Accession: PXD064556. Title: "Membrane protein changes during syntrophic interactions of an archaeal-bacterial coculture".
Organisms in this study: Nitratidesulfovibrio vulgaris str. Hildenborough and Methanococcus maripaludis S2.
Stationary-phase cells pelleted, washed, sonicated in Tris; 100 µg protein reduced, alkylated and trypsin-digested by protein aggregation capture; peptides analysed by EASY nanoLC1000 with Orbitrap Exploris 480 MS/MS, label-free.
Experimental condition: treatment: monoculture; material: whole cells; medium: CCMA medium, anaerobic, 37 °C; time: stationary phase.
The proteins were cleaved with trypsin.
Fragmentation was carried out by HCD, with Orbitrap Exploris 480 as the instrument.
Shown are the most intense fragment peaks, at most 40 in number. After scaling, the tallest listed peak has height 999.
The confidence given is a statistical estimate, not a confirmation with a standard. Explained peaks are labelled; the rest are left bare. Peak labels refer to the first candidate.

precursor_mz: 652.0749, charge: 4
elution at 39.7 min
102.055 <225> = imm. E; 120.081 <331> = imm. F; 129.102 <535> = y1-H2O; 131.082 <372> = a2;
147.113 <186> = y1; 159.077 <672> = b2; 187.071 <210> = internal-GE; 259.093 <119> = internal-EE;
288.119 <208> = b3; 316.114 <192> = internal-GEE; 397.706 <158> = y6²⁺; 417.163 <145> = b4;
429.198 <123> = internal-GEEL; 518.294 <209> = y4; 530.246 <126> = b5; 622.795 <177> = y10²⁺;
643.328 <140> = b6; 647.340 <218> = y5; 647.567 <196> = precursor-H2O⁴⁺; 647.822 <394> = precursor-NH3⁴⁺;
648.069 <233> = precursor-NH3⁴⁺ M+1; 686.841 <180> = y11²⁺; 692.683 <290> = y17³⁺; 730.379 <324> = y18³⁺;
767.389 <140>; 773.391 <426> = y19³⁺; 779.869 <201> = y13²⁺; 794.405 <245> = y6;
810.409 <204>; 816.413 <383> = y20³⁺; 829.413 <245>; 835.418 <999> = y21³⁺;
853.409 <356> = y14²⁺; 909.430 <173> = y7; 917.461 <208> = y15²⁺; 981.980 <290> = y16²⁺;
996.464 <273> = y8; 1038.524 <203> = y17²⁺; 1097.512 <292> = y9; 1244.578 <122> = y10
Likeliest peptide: TGEELIEKFADKFTSDFEENKK
Assignment confidence: firm
Monoisotopic mass: 2604.2595 Da
Precursor error: +4.2 ppm
Explained intensity: 95%
Bonds covered: 18 of 21
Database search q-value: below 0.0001
Protein's organism: Methanococcus maripaludis
Observed mass: 2604.270 Da